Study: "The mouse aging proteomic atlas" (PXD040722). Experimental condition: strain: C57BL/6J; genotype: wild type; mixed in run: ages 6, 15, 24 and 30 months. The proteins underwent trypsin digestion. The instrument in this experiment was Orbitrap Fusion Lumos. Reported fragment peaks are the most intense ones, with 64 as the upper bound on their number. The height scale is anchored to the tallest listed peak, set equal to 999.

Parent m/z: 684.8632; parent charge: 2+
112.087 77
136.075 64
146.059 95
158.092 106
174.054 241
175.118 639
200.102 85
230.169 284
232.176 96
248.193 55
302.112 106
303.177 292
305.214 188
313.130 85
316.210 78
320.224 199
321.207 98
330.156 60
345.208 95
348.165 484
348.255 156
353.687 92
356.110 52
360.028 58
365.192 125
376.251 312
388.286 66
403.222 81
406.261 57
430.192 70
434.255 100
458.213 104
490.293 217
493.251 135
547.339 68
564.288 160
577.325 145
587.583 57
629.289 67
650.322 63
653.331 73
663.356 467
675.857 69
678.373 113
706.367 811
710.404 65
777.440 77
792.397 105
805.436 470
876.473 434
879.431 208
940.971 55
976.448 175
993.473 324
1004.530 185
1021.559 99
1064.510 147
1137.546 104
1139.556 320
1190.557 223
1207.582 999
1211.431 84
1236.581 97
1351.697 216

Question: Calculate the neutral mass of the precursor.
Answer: Evaluating 2 × (m/z − 1.00728) gives 1367.712 Da.

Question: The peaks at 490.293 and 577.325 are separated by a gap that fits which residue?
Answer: Observed 87.032, residue mass 87.032, matched to serine (S).

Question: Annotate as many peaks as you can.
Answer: {"y1": 175.12, "y2": 365.19, "y3": 493.25, "y4": 564.29, "y5": 663.36, "y6": 792.40, "y7": 879.43, "y8": 993.47, "b1": 376.25, "b2": 490.29, "b3": 577.33, "b4": 706.37, "b5": 805.44, "b6": 876.47, "b7": 1004.53, "y1-NH3": 158.09, "y2-NH3": 348.17, "y8-NH3": 976.45, "a1": 348.26, "a4": 678.37, "a5": 777.44, "parent-H2O^2": 675.86, "int(AQ)": 200.10, "int(NSEV)": 430.19, "R-NH3 immonium": 112.09, "intact tag": 305.21}

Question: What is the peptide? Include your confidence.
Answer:
  [+304.2071]-ANSEVAQW[+3.9949]R [90%]